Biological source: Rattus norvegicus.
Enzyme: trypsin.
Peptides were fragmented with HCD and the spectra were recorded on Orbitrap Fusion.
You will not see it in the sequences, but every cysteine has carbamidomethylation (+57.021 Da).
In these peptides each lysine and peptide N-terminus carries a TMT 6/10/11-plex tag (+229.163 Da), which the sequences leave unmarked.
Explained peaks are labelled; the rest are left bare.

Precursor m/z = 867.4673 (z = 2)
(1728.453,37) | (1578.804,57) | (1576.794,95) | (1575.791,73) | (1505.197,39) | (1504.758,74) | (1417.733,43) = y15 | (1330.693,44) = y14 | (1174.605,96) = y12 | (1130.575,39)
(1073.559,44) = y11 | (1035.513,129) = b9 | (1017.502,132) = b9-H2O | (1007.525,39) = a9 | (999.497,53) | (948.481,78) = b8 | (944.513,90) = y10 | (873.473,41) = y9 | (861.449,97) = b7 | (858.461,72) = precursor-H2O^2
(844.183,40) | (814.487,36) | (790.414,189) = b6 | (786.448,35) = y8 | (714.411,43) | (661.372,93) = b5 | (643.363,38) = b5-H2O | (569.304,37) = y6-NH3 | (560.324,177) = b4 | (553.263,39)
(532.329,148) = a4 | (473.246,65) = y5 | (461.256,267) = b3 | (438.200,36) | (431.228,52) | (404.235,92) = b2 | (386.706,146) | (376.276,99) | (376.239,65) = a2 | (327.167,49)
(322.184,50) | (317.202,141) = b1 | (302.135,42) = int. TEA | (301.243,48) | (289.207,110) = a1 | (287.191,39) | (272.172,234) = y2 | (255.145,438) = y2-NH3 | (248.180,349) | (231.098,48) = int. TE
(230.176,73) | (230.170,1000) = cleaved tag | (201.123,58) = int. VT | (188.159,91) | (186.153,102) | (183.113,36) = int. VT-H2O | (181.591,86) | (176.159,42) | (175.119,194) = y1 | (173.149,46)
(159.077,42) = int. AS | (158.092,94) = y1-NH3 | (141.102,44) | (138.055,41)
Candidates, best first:
1. SSGVTEASSLLGGSPR (confidence 99%)
Monoisotopic mass: 1732.9158 Da
Explained intensity: 69%
Backbone bonds with an ion: 12 of 15
Order not fixed by the main ion series: G12-S14